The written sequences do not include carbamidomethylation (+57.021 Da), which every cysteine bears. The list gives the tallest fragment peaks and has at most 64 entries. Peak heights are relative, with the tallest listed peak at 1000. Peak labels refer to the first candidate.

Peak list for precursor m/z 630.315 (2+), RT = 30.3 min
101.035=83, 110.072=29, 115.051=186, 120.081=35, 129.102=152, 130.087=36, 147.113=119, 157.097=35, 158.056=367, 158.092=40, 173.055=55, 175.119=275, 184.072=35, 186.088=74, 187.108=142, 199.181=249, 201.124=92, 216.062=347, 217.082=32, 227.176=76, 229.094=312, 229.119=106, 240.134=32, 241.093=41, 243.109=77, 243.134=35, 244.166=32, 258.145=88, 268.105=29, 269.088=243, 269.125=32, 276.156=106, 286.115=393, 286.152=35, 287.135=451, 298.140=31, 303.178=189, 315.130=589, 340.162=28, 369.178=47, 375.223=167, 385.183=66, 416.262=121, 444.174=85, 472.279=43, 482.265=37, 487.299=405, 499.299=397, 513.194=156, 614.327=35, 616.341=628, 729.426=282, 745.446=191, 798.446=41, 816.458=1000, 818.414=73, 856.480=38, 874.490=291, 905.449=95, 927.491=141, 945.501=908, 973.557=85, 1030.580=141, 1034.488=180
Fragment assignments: y1 = 175.119, y2 = 303.178, y3 = 416.262, y4 = 487.299, y5 = 616.341, y6 = 729.426, y7 = 816.458, y8 = 945.501, b1 = 101.035, b2 = 216.062, b3 = 315.130, b4 = 444.174, y1-NH3 = 158.092, y2-NH3 = 286.152, y7-H2O = 798.446, y8-H2O = 927.491, b5-H2O = 513.194, a3 = 287.135, int SI = 201.124, int ES = 217.082, int VE = 229.119, int IE = 243.134
Interpretation: (carb)-GDVESIEAIQR (85%); alternatively other (15%)
PTMs: carbamylation on the N-terminus | Formula: C51H86N16O21 | Calculated mass: 1258.6153 Da | Matched intensity: 55% | Cleavages seen: 10 of 10 | Protein: Leucine-rich PPR motif-containing protein, mitochondrial (Lrpprc, Q6PB66) | Position in protein: 1152-1162 | Neutral mass: 1258.615 Da | Order not fixed by the main ion series: none

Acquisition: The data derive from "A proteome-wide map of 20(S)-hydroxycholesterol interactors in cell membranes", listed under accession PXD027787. Organism of origin: Mus musculus. Recorded for this sample: strain: NIH3T3; material: cell lysate; extract: biotinylated 20(S)-hydroxycholesterol probe pulldown. Protease for the digest: trypsin. Fragmented by HCD.